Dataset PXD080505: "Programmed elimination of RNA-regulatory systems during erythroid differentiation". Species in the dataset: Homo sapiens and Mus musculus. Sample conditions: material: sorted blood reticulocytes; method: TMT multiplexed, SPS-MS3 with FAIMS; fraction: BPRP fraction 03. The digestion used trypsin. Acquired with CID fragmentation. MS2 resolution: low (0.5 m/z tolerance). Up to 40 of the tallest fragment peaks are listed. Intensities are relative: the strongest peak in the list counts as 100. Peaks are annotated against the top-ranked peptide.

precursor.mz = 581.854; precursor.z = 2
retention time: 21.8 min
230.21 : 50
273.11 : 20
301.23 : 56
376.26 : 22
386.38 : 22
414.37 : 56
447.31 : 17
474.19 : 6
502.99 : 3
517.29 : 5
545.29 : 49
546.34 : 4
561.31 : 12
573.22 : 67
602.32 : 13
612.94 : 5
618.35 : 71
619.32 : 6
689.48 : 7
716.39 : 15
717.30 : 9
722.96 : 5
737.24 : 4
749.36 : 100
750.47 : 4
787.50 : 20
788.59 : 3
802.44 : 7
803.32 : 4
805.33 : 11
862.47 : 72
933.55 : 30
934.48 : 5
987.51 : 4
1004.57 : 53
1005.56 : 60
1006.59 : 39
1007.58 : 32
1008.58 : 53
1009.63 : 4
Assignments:
376.26 y1
447.31 y2
561.31 y3
618.35 y4
689.48 y5
802.44 y6
474.19 b2
545.29 b3
602.32 b4
716.39 b5
787.50 b6
517.29 a3
573.22 precursor-18^2+
546.34 b3 isotope
619.32 y4 isotope
788.59 b6 isotope
803.32 y6 isotope
Ranked matches:
#1 [TMT6plex]-MLAGNAK[TMT6plex] (99%)
Chemical formula: C45[13C]8H93N11[15N]2O13S; Calculated mass: 1161.6946 Da; Matched intensity: 32%; Bonds covered: 6 of 6; From protein: Phosphatidylcholine translocator ABCB4 (Abcb4, P21440); Residues: 874-880; Taxon: Mus musculus